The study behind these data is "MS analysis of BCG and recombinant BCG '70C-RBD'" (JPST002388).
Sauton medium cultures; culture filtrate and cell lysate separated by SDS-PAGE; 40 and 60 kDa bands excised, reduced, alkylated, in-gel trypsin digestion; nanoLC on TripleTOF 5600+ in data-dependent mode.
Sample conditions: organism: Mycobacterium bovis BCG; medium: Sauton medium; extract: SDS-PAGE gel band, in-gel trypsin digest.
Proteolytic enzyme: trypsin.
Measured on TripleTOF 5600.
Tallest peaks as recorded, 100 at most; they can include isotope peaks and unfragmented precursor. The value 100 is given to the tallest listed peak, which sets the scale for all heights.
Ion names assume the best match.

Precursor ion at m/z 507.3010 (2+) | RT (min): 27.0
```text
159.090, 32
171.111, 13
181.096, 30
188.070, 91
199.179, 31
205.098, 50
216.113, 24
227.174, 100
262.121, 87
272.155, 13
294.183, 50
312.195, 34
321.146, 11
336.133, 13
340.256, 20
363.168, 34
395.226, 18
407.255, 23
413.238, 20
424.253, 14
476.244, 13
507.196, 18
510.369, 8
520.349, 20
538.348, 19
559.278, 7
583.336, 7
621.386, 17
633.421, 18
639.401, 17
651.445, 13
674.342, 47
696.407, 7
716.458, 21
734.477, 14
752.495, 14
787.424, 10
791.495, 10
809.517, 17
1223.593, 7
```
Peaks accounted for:
immonium W	159.090
a2	199.179
y1	205.098
b2	227.174
y2	262.121
int(ITG)	272.155
int(LPT-H2O)	294.183
int(LPT)	312.195
b3	340.256
y3	363.168
int(PTIT)	413.238
y4	476.244
a5	510.369
b5-H2O	520.349
b5	538.348
y5-H2O	559.278
b6-H2O	633.421
b6	651.445
y6	674.342
b7-H2O	734.477
b7	752.495
y7	787.424
b8-H2O	791.495
b8	809.517
Proposed peptide: LLLPTITGW
Confidence in the match: fairly high
Modified residues: none
Chemical formula: C50H80N10O12
Monoisotopic mass: 1012.5957 Da
Share of listed intensity explained: 67%
Cleavages seen: 6 of 8
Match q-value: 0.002
Observed mass: 1012.587 Da
Residues whose order the peaks leave open: P4-T5